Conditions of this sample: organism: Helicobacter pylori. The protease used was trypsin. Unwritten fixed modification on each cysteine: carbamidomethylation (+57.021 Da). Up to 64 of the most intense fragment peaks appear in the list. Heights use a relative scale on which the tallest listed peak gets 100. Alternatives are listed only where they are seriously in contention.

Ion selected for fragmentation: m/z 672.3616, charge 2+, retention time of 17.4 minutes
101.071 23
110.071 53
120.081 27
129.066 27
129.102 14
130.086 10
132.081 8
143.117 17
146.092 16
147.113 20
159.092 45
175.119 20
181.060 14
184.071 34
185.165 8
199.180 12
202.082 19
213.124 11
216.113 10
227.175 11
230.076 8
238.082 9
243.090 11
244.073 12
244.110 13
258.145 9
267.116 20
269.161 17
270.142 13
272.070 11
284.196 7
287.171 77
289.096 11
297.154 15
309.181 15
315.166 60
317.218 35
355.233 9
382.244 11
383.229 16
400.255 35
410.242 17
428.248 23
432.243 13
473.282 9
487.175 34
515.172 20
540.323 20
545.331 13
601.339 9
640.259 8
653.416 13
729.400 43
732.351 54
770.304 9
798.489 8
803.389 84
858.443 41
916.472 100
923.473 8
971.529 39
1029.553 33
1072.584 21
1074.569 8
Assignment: GSGLIIAGNEDGIK
Match confidence: 0.99
Could also be: none
Modified residues: none
Molecular formula: C57H98N16O21
Calculated monoisotopic mass: 1342.7092 Da
Precursor mass error: -0.4 ppm
Explained intensity: 46%
Cleavages seen: 8 of 13
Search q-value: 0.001
Protein: CagA (cagA, Q8KZH7)
Residues: 361-374
Protein's organism: Helicobacter pylori
Order not shown by the fragments: G1-G3, G8-E10, G12-I13
Ions assigned:
129.102	y1-H2O+
130.086	y1-NH3+
147.113	y1+
184.071	b3-H2O+
202.082	b3+
258.145	internal-SGL
284.196	internal-GLI
287.171	a4+
297.154	b4-H2O+
315.166	b4+
317.218	y3+
355.233	internal-IIAG
400.255	a5+
410.242	b5-H2O+
428.248	b5+
432.243	y4+
732.351	y7+
803.389	y8+
916.472	y9+
1029.553	y10+